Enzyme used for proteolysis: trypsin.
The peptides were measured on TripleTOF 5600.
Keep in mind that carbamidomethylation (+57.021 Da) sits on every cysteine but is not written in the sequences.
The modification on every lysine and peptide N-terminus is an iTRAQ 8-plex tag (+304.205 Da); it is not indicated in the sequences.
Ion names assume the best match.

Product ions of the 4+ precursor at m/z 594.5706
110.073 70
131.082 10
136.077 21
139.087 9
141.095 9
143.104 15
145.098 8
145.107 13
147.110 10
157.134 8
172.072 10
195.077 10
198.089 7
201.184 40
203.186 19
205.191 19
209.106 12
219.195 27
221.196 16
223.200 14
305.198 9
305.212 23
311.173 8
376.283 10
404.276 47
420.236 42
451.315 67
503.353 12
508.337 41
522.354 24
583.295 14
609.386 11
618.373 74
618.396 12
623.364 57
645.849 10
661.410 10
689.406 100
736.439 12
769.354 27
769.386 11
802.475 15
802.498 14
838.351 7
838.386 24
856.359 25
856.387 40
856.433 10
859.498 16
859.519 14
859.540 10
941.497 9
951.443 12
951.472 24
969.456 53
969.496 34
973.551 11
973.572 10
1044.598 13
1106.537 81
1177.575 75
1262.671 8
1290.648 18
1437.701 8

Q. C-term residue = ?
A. Lysine (K).

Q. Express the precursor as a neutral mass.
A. Evaluating 4 × (m/z − 1.00728) gives 2374.253 Da.

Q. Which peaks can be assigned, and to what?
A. {"imm H": 110.073, "imm Y": 136.077, "y3^2+": 305.198, "whole tag": 305.212, "b1": 420.236, "y1": 451.315, "y2": 522.354, "b2": 583.295, "y3": 609.386, "b4": 769.354, "b5-18": 838.386, "b5": 856.387, "b6-18": 951.472, "b6": 969.496, "b7": 1106.537, "b8": 1177.575, "b9": 1290.648, "b10": 1437.701}

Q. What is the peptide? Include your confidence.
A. DYADSIHAIFVETSAK 99%

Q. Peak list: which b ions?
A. b1, b2, b4, b5, b6, b7, b8, b9 and b10.

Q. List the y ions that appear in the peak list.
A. y1, y2 and y3.